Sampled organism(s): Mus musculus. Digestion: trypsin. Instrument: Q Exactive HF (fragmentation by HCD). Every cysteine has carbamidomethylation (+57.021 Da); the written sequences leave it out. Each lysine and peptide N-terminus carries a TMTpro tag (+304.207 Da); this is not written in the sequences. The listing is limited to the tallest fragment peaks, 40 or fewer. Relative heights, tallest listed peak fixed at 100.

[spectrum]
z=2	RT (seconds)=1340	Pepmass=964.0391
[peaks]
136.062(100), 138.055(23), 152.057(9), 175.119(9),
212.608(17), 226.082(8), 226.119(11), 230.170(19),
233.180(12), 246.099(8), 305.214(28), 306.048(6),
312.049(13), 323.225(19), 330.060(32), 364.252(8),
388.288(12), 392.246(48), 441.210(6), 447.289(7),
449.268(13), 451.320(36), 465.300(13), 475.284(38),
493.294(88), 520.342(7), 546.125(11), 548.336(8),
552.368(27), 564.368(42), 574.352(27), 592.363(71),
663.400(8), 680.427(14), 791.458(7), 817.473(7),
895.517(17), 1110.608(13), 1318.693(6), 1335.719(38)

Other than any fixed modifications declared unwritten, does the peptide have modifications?
Nope.

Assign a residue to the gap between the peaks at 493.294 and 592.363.
It works out to 99.069, which fits valine (V) (residue mass 99.068).

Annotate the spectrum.
451.320 [y1 +K] | 552.368 [y2 +T] | 680.427 [y3 +Q] | 895.517 [y5 +SQ] | 1110.608 [y7 +SQ] | 1335.719 [y9 +PQ] | 392.246 [b1 +S] | 493.294 [b2 +T] | 592.363 [b3 +V] | 817.473 [b5 +PQ] | 663.400 [y3-NH3] | 791.458 [y4-NH3] | 1318.693 [y9-NH3] | 475.284 [b2-H2O] | 574.352 [b3-H2O] | 364.252 [a1] | 465.300 [a2] | 564.368 [a3] | 226.119 [int PQ] | 441.210 [int PQSQ] | 305.214 [intact tag]

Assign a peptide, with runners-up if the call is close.
STVPQSQSQQTK (0.99)

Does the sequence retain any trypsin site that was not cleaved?
No.

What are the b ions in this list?
b1, b2, b3 and b5.